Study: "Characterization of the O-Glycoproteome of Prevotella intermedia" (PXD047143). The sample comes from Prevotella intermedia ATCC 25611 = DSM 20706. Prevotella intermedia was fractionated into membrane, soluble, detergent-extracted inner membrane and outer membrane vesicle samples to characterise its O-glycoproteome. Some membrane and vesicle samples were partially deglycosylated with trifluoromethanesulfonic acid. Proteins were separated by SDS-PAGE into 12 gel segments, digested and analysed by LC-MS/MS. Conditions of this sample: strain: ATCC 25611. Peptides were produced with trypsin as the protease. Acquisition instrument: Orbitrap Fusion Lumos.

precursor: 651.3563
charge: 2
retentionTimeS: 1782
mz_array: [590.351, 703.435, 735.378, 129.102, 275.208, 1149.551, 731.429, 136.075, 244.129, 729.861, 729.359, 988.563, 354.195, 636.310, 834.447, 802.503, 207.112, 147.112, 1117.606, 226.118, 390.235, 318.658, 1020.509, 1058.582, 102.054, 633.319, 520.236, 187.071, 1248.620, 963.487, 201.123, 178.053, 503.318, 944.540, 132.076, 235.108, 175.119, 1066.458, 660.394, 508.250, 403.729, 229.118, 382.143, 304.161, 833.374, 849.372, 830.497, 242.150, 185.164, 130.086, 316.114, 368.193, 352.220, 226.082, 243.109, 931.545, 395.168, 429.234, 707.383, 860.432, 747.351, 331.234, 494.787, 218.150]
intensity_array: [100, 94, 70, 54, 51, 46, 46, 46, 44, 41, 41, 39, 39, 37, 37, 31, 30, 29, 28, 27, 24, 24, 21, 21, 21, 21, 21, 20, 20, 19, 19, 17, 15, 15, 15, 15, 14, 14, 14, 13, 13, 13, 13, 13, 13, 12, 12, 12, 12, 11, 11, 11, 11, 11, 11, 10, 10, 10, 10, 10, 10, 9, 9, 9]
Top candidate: DKNNVATLDLAK (near certain)
PTMs: none | Molecular formula: C55H96N16O20 | Mass error: -0.5 ppm | Share of listed intensity explained: 20% | Bond coverage: 8 of 11 | Order not shown by the fragments: D1-K2, T7-D9
Fragment ions: 147.11 is y1 | 218.15 is y2 | 331.23 is y3 | 660.39 is y6 | 731.43 is y7 | 830.50 is y8 | 944.54 is y9 | 1058.58 is y10 | 244.13 is b2 | 129.10 is y1-H2O | 130.09 is y1-NH3 | 201.12 is y2-NH3 | 429.23 is y4-NH3 | 226.12 is b2-H2O